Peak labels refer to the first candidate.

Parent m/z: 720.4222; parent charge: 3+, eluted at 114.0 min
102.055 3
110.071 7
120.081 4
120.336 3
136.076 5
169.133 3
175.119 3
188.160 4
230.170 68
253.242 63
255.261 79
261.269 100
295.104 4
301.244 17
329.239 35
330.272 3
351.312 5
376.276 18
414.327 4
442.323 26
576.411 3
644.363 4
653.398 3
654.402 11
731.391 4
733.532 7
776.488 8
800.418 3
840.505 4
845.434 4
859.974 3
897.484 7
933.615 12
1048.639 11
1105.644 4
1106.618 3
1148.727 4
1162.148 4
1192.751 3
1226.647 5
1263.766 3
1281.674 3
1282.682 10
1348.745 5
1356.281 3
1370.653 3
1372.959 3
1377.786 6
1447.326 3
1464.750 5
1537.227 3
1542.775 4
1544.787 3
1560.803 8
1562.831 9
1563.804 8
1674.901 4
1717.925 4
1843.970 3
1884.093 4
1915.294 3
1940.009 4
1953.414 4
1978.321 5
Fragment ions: y1 +K[+229.1629] 376.276 | y2 +K[+229.1629] 733.532 | y4 +AE 933.615 | y5 +D 1048.639 | y8 +DTL 1377.786 | y11 +PDQ 1717.925 | b1 +[+229.1629]-V 329.239 | b2 +L 442.323 | b4 +PD 654.402 | b6 +QD 897.484 | b9 +TLD 1226.647 | a1 301.244 | a2 414.327 | imm(E) 102.055 | whole tag 230.170
Peptide matches:
  [+229.1629]-VLPDQDTLDAEK[+229.1629]K[+229.1629], 0.99
Calculated mass: 2158.2454 Da
Matched intensity: 35%
Backbone bonds with an ion: 9 of 12
Species: Mytilus galloprovincialis
Residues whose order the peaks leave open: P3-D4, T7-L8, A10-E11

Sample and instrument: Sample from Mytilus galloprovincialis. Recorded for this sample: run type: fraction series; material: gills; mixed conditions: control, solvent control (acetone) and TDCPP 10 µg/L at 7 and 28 days; extract: high pH reversed-phase peptide fraction; fraction: fraction 4. The proteins underwent trypsin digestion. The instrument was LTQ Orbitrap Elite.